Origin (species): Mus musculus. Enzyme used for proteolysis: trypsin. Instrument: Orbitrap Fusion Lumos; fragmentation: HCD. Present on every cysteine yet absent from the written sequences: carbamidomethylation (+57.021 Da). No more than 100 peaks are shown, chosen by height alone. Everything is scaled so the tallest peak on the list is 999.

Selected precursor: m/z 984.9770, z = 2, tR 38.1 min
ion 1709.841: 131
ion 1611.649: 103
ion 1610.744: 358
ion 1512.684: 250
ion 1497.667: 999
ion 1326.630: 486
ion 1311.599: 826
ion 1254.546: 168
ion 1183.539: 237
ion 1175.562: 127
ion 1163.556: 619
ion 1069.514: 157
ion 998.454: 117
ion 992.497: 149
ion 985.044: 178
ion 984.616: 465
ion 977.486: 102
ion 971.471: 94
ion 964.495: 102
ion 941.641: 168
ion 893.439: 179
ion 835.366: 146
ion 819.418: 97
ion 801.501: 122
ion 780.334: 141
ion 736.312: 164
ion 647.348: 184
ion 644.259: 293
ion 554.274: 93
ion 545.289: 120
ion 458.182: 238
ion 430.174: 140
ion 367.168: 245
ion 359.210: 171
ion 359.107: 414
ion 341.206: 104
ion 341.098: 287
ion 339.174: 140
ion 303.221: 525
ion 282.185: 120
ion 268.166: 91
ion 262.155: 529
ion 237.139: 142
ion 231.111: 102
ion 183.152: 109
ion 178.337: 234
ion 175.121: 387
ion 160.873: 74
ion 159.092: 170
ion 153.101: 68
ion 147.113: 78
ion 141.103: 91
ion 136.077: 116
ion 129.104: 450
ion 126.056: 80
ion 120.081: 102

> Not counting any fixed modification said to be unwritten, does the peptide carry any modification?
Negative.

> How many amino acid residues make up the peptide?
Number of residues: 17.

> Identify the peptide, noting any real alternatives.
* KMVIWGANAYVTEEDSR: very high

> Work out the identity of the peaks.
  136.077 immonium Y
  159.092 immonium W
  175.121 y1
  262.155 y2
  341.206 b3-H2O
  359.210 b3
  736.312 y6
  835.366 y7
  998.454 y8
  1183.539 y10
  1254.546 y11
  1311.599 y12
  1497.667 y13
  1610.744 y14
  1709.841 y15

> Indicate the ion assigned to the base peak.
Ion y13 is the peak at m/z 1497.667: the last 13 residues (WGANAYVTEEDSR), charge 1+.